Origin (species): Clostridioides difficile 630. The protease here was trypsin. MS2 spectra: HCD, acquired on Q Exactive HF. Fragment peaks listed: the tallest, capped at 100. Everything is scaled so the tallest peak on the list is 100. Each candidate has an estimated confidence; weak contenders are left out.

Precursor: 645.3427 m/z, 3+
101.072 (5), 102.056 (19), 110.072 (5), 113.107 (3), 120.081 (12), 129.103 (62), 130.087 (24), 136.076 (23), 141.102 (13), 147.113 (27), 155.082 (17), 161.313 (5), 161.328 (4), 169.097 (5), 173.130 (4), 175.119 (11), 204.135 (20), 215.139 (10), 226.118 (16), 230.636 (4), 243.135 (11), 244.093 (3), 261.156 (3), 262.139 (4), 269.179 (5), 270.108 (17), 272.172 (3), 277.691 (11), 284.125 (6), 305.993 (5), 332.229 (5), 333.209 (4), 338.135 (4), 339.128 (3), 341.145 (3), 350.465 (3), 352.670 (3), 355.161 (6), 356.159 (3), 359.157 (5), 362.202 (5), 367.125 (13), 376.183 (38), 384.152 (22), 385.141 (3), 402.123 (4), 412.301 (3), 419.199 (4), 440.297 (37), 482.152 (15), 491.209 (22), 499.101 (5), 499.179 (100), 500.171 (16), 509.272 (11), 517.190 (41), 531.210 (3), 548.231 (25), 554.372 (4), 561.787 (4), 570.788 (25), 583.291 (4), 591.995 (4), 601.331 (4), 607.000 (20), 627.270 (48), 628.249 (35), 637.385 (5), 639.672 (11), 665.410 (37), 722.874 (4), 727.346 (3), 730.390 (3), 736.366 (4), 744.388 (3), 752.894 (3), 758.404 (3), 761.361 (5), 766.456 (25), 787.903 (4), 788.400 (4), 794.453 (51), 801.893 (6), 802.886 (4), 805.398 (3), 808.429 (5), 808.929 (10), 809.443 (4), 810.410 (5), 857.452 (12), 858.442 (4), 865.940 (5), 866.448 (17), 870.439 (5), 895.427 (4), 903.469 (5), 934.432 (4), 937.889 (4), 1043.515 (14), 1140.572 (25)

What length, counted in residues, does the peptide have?
It has 17 residues.

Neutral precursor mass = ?
Applying (m/z − 1.00728) × 3 yields 1933.006 Da.

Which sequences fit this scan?
IRVAPQEPGEGYKFTNK [0.99]

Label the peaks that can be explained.
147.113 y1; 261.156 y2; 362.202 y3; 509.272 y4; 857.452 y7; 1043.515 y9; 1140.572 y10; 570.788 y10^2; 440.297 b4; 269.179 b5^2; 665.410 b6; 333.209 b6^2; 794.453 b7; 129.103 y1-H2O; 130.087 y1-NH3; 561.787 y10-H2O^2; 412.301 a4; 766.456 a7; 639.672 p-NH3^3; 244.093 int(GEG); 284.125 int(EPG); 341.145 int(PGEG); 355.161 int(PQE); 101.072 imm Q; 102.056 imm E; 120.081 imm F; 136.076 imm Y

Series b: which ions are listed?
b4, b5, b6 and b7.

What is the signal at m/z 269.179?
m/z 269.179 is labelled b5^2, which refers to the first 5 residues (IRVAP), charge 2+.

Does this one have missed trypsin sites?
n = 2; after R2 and K13.